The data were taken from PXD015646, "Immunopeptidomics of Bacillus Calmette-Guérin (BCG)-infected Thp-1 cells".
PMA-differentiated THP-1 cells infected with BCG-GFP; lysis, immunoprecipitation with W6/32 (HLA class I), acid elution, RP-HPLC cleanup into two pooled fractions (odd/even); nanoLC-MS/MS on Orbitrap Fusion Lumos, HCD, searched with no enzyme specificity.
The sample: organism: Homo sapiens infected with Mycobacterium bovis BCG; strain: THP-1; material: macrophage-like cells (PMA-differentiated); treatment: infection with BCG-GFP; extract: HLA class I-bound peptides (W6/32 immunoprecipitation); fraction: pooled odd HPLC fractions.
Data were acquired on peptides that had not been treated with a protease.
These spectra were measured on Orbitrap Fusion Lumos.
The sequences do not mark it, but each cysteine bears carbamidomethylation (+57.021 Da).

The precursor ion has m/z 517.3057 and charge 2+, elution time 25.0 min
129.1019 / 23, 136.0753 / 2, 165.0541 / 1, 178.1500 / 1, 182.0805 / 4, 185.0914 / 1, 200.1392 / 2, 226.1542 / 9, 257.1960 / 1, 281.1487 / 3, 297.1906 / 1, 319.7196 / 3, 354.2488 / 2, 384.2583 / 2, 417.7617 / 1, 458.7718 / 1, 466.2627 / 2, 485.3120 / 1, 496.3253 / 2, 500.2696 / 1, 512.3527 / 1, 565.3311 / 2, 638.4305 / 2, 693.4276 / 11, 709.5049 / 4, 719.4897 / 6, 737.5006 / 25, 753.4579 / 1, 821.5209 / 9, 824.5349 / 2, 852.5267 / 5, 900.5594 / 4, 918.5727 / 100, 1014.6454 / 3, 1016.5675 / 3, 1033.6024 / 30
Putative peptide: DPKKVGKVY 99%
Mods: none | Chemical formula: C48H80N12O13 | Error: +0.1 ppm | Matched intensity: 70% | Bond coverage: 7 of 8 | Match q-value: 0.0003 | Protein match: Mitogen-activated protein kinase-binding protein 1 (MAPKBP1, O60336) | Observed mass: 1032.597 Da | Order not shown by the fragments: G6-K7
Assignments: y8 at 918.5727; prec at 1033.6024; y6 at 693.4276; y7 at 821.5209; internal-PK at 226.1542; b8 at 852.5267; y1 at 182.0805; y2 at 281.1487; y5 at 565.3311; y4 at 466.2627; internal-PKK at 354.2488; a8 at 824.5349; internal-PKKVGK at 638.4305; internal-VGKV at 384.2583; Y immonium at 136.0753; internal-KK at 257.1960; b7 at 753.4579; a2 at 185.0914; b8-H2O++ at 417.7617